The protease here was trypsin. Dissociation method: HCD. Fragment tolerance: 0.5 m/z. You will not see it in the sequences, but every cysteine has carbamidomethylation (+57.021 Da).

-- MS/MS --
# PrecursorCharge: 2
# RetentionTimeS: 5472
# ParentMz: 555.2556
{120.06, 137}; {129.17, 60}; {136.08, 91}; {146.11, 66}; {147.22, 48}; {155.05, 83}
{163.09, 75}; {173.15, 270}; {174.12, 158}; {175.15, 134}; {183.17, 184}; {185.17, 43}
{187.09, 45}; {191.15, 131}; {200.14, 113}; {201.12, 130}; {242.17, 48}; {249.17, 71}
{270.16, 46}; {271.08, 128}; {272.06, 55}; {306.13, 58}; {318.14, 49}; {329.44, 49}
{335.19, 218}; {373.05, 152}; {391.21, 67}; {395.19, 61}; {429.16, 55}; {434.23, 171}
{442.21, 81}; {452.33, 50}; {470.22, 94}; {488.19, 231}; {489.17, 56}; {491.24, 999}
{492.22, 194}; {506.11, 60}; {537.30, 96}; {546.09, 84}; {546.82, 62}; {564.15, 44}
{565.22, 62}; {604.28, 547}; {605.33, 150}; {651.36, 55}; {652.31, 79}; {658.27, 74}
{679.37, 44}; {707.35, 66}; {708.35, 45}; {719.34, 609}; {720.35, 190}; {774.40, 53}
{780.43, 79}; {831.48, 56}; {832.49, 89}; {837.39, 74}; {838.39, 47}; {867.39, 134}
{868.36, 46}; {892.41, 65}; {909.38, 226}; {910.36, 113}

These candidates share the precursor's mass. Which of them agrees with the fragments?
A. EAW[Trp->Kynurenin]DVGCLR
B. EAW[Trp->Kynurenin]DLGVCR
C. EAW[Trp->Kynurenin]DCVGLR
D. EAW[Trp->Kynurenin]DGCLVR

The peptide is EAW[Trp->Kynurenin]DLGVCR (B). b and y ions that find a matching peak: 8 for A, 10 for B, 7 for C and 8 for D.

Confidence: probable
Marked peaks: 173.15 -> a(2), 175.15 -> y(1), 183.17 -> b(2)-H2O, 201.12 -> b(2), 318.14 -> y(2)-NH3, 335.19 -> y(2), 391.21 -> b(3), 434.23 -> y(3), 488.19 -> b(4)-H2O, 489.17 -> b(4)-H2O M+1, 491.24 -> y(4), 492.22 -> y(4) M+1, 506.11 -> b(4), 546.09 -> precursor-H2O++, 604.28 -> y(5), 605.33 -> y(5) M+1, 658.27 -> b(6)-H2O, 719.34 -> y(6), 720.35 -> y(6) M+1, 892.41 -> y(7)-NH3, 909.38 -> y(7), 910.36 -> y(7) M+1